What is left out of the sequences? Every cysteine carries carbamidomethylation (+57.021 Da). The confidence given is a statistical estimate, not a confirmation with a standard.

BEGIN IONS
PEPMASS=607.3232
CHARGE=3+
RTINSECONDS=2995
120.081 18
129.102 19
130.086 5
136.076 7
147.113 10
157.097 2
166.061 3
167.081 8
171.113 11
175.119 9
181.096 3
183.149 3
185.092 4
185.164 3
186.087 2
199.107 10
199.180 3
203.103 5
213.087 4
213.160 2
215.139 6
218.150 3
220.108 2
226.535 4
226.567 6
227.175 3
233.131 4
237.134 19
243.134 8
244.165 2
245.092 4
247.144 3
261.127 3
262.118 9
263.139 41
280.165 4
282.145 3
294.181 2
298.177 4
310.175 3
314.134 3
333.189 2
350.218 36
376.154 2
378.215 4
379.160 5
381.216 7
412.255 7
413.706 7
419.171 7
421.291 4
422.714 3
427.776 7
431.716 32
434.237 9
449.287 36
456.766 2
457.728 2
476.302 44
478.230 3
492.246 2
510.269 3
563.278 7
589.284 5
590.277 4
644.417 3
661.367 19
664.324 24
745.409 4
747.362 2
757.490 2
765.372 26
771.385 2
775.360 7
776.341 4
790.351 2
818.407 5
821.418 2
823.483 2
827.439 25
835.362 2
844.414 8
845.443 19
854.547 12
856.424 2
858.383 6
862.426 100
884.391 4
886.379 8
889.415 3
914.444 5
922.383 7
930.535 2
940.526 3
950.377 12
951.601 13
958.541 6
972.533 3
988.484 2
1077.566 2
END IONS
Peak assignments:
PS-CO internal	157.097
PS-H2O internal	167.081
PT-CO internal	171.113
y1	175.119
PT-H2O internal	181.096
PS internal	185.092
IV-CO internal	185.164
PT internal	199.107
TT internal	203.103
PD internal	213.087
IV internal	213.160
b2	237.134
PSI-H2O internal	280.165
y5(2+)	282.145
PSI internal	298.177
y3	333.189
b3	350.218
a4	421.291
y8-H2O(2+)	422.714
y8(2+)	431.716
y4	434.237
b4	449.287
y5	563.278
b6	661.367
y6	664.324
y7-H2O	747.362
y7	765.372
b8-H2O	827.439
y8-H2O	844.414
y8	862.426
a9	930.535
b9-H2O	940.526
b9	958.541
Top candidate: VHIVPDPSIPTTETGTR (confident)
Modified residues: none
Chemical formula: C79H130N22O27
Mass error: +0.1 ppm
Explained intensity: 51%
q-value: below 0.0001
Protein's organism: Fervidobacterium pennivorans
Precursor neutral mass: 1818.948 Da
Cleavage: one end was not made by the enzyme
Order not shown by the fragments: V1-H2, P5-D6, P7-I9, G15-T16

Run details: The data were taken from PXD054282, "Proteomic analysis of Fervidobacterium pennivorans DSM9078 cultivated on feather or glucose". This sample is of Fervidobacterium pennivorans DSM 9078 origin. Recorded for this sample: strain: DSM 9078; genome: CP003260. Proteins were subjected to digestion with trypsin. The data come from Orbitrap Exploris 480.